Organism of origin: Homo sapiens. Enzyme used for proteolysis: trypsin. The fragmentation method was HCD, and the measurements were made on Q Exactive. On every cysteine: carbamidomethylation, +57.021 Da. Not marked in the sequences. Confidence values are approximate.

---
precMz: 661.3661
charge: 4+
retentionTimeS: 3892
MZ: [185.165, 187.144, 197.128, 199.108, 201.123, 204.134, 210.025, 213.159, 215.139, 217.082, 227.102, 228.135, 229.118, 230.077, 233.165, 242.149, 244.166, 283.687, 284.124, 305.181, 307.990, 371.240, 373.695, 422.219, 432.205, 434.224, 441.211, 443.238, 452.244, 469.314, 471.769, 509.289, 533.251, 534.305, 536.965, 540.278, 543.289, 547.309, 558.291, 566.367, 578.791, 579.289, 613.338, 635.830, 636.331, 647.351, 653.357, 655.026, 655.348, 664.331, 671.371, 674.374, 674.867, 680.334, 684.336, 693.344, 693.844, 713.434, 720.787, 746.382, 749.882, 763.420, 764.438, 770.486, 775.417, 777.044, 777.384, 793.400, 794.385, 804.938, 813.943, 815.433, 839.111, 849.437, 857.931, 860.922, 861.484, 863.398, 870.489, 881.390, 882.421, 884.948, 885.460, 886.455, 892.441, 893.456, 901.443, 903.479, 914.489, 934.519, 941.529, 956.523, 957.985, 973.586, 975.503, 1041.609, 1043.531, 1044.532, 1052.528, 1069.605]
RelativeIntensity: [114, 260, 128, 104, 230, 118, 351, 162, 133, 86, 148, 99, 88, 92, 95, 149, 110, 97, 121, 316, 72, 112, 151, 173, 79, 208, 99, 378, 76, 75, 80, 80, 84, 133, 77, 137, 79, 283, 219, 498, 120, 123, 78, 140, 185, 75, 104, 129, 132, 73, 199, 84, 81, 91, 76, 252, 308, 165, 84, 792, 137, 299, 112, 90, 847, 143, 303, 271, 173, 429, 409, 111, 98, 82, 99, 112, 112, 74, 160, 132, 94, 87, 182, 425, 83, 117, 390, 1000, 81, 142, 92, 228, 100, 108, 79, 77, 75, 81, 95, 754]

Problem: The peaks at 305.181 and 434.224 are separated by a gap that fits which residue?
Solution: A difference of 129.043 is observed; it matches glutamate (E), residue mass 129.043.

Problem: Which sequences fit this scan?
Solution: TIRYPDPLIKVNDTIQIDLETGK
Confidence in the match: confident, 99%
Close rivals: nothing close

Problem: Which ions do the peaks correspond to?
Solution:
- y2+, 204.134
- y3+, 305.181
- y4+, 434.224
- y5+, 547.309
- y7+, 775.417
- y8+, 903.479
- y8++, 452.244
- y18+++, 671.371
- b2+, 215.139
- b3+, 371.240
- b4+, 534.305
- b6+, 746.382
- b6++, 373.695
- b7++, 422.219
- b8+, 956.523
- b9+, 1069.605
- b13++, 763.420
- b13+++, 509.289
- b14++, 813.943
- b15++, 870.489
- b16++, 934.519
- y8-H2O+, 885.460
- y8-NH3+, 886.455
- y8-H2O++, 443.238
- b2-H2O+, 197.128
- b5-H2O+, 613.338
- b14-H2O++, 804.938
- b15-H2O++, 861.484
- a2+, 187.144
- a9+, 1041.609
- int(ID-CO), 201.123
- int(DT), 217.082
- int(ID), 229.118
- int(ND), 230.077
- int(IQ), 242.149